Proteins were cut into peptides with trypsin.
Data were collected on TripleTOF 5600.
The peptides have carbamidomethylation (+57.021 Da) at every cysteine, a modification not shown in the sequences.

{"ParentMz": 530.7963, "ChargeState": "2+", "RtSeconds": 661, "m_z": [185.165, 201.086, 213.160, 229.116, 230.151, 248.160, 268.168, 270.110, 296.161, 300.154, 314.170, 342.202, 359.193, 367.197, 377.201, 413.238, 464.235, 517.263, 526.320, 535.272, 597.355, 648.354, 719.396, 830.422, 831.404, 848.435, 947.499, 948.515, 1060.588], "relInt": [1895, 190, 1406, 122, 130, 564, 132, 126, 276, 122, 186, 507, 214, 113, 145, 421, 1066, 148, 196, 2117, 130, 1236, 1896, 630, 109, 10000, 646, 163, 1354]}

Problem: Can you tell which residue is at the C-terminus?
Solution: The residue is lysine (K).

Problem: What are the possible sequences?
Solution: LVEAIASETK (confidence 99%)

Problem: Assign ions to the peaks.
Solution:
* 185.17 = a2
* 201.09 = internal-EA
* 213.16 = b2
* 229.12 = internal-VE
* 230.15 = y2-H2O
* 248.16 = y2
* 296.16 = internal-EAI-H2O
* 300.15 = internal-VEA
* 314.17 = internal-EAI
* 342.20 = b3
* 359.19 = y3-H2O
* 377.20 = y3
* 413.24 = b4
* 464.24 = y4
* 517.26 = y5-H2O
* 526.32 = b5
* 535.27 = y5
* 597.36 = b6
* 648.35 = y6
* 719.40 = y7
* 830.42 = y8-H2O
* 831.40 = y8-NH3
* 848.44 = y8
* 947.50 = y9
* 1060.59 = precursor

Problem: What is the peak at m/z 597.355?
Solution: The peak at m/z 597.355 is b6: the first 6 residues (LVEAIA), charge 1+.

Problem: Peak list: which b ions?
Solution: b2, b3, b4, b5 and b6.

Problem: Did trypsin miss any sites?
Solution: Zero.